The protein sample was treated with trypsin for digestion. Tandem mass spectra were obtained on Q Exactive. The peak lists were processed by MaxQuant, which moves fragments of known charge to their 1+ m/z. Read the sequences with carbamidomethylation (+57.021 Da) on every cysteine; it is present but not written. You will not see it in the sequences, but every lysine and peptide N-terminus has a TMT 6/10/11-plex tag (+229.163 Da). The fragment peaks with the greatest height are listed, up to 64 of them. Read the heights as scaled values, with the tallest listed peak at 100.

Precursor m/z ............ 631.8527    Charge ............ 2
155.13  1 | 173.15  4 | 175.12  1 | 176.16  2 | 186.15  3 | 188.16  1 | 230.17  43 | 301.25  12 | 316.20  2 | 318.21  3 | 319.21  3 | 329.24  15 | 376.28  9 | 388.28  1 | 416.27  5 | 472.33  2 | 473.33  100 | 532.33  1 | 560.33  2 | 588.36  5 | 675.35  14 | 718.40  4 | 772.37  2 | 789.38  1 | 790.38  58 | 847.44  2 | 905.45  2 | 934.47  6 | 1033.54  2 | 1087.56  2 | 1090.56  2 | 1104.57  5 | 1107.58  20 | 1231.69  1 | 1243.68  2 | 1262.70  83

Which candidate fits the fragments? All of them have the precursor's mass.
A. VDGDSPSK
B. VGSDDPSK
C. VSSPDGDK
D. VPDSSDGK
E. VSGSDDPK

Candidate E. Counting the matched b and y ions gives 3 for A, 3 for B, 5 for C, 3 for D and 10 for E.

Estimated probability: 99%
Fragment assignments: cleaved tag (230.17), a1 (301.25), b1 (329.24), y1 (376.28), a2 (388.28), b2 (416.27), y2 (473.33), a4 (532.33), b4 (560.33), y3 (588.36), b5 (675.35), b6-18 (772.37), b6 (790.38), y6 (847.44), y7 (934.47), precursor (1262.70)